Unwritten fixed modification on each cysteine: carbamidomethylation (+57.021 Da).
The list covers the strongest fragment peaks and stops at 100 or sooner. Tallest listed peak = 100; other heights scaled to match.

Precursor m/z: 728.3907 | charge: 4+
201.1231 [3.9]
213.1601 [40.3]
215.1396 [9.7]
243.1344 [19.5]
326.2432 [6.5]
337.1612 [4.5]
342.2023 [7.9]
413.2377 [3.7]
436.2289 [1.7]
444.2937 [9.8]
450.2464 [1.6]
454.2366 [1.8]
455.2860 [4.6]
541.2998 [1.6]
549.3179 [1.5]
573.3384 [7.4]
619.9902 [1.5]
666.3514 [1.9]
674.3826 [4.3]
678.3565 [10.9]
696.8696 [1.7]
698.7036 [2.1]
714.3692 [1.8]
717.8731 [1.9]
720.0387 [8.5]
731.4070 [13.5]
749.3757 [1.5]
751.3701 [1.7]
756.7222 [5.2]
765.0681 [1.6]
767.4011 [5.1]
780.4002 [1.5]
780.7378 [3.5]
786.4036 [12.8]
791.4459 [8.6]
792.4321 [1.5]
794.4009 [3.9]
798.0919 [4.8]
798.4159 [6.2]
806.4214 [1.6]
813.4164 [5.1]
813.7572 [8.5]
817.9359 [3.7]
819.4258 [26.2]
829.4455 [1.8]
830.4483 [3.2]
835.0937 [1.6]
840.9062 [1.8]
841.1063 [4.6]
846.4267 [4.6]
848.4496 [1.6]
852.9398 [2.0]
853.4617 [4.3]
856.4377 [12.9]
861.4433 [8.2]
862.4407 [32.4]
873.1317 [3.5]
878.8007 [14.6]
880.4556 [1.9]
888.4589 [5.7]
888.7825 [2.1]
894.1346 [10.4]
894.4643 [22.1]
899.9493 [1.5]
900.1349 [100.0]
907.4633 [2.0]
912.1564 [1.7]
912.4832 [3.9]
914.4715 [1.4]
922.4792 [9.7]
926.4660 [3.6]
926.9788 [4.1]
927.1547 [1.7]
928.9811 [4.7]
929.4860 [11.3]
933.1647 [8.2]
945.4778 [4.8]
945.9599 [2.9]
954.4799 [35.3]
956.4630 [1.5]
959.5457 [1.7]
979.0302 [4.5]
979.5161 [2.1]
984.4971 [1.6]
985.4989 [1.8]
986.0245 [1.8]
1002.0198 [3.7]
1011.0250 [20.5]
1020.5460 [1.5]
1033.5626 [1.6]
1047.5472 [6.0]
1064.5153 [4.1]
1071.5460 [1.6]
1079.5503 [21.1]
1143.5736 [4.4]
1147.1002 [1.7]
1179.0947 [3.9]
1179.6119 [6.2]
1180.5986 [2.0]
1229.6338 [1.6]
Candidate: LVLEVAQHLGESTVRTIAM(ox)DGTEGLVR
How sure: secure, 99%
Formula: C124H212N36O42S; Calculated monoisotopic mass: 2909.5281 Da; Precursor error: +1.9 ppm; Intensity explained: 67%; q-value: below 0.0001; From protein: ATP synthase F(1) complex catalytic subunit beta, mitochondrial (Atp5f1b, P56480); Observed mass: 2909.534 Da; Order not fixed by the main ion series: G10-E11, R15-I17, G24-R27
Peak assignments: 201.1231 is int(TV); 213.1601 is b2; 215.1396 is int(TI); 243.1344 is int(LE); 326.2432 is b3; 337.1612 is int(AQH); 342.2023 is int(VLE); 413.2377 is int(LEVA); 436.2289 is int(VAQH); 444.2937 is y4; 450.2464 is int(AQHL); 455.2860 is b4; 573.3384 is y5; 674.3826 is y6; 714.3692 is y7-NH3; 717.8731 is y13^2+; 720.0387 is y20^3+; 731.4070 is y7; 767.4011 is y14^2+; 786.4036 is y22^3+; 817.9359 is y15^2+; 819.4258 is y23^3+; 829.4455 is y16-CH4SO^2+; 846.4267 is y8; 852.9398 is y16-NH3^2+; 861.4433 is y16^2+; 862.4407 is y24^3+; 900.1349 is y25^3+; 922.4792 is y18-CH4SO^2+; 933.1647 is y26^3+; 945.4778 is y18-H2O^2+; 945.9599 is y18-NH3^2+; 954.4799 is y18^2+; 959.5457 is b18^2+; 1002.0198 is y19-H2O^2+; 1011.0250 is y19^2+; 1047.5472 is y20-CH4SO^2+; 1064.5153 is y10; 1079.5503 is y20^2+; 1143.5736 is y21^2+; 1147.1002 is y22-CH4SO^2+; 1179.0947 is y22^2+

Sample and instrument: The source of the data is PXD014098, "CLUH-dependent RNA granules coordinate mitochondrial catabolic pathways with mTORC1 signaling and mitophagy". This sample is of Mus musculus origin. Sample details: material: primary hepatocytes; genotype: liver-specific Cluh knockout. Digestion enzyme: trypsin. Run on Q Exactive, fragmented with HCD.